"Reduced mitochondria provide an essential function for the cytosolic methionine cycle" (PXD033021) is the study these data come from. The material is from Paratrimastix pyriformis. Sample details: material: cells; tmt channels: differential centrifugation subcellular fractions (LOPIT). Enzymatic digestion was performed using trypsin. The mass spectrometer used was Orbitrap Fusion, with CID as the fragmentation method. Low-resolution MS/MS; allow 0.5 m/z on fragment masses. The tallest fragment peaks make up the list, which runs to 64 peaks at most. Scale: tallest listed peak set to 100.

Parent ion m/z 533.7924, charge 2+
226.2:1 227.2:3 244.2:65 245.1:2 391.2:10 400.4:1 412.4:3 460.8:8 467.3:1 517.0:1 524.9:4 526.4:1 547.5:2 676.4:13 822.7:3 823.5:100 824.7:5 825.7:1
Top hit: [TMT6plex]-AVFEFPQ
Chance of being right: 0.98
PTMs: a TMT 6/10/11-plex tag on the N-terminus; Formula: C49[13C]4H76N9[15N]O13; Precursor error: +0.4 ppm; Share of listed intensity explained: 87%; Backbone bonds with an ion: 3 of 6; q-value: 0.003; From protein: 40S ribosomal protein S7 (PAPYR_4824, A0ABQ8UJ93); Residues: 183-189; Organism: Paratrimastix pyriformis; Neutral mass: 1065.570 Da; Specificity: one end was not made by the enzyme
Peak labels:
226.2 1 ?
227.2 3 y2-NH3
244.2 65 y2
245.1 2 ?
391.2 10 y3
400.4 1 b2
412.4 3 ?
460.8 8 ?
467.3 1 ?
517.0 1 ?
524.9 4 parent-H2O^2
526.4 1 ?
547.5 2 ?
676.4 13 b4
822.7 3 ?
823.5 100 b5
824.7 5 ?
825.7 1 ?